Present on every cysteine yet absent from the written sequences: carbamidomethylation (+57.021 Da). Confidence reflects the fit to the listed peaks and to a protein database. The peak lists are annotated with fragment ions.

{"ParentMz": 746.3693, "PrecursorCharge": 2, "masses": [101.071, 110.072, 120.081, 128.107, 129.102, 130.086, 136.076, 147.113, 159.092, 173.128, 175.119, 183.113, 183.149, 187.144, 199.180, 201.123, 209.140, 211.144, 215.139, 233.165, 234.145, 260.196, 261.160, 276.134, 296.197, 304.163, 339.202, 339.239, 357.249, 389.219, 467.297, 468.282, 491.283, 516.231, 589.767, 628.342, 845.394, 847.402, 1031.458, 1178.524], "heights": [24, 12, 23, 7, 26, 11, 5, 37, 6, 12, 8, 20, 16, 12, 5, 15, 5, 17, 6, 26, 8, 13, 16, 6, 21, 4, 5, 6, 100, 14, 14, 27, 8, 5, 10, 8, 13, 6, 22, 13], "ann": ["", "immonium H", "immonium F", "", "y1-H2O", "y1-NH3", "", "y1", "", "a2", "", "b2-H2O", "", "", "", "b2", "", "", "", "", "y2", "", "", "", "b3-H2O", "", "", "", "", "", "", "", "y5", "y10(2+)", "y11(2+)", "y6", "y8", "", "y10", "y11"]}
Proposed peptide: VTLFGEGCHGSLSK (prob. 99%)
Modified residues: only the fixed ones
Elemental formula: C64H102N18O21S
Calculated mass: 1490.7188 Da
Precursor error: +3.5 ppm
Backbone bonds with an ion: 8 of 13
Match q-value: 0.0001
From protein: Electron transfer flavoprotein-ubiquinone oxidoreductase (NCU04768, Q7S640)
Precursor neutral mass: 1490.724 Da
Order taken from the database: V1-T2, G5-E6, G7-C8, G10-L12

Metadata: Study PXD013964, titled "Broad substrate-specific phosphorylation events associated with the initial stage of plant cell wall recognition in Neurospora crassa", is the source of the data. Organism(s): Neurospora crassa. The sample: strain: FGSC 2489; genotype: wild type; medium: Vogel's salts, pre-grown on 2% sucrose; treatment: glucomannodextrins; dose: 2 mM; time: 2 minute. Protease for the digest: trypsin. Note that the instrument was Q Exactive.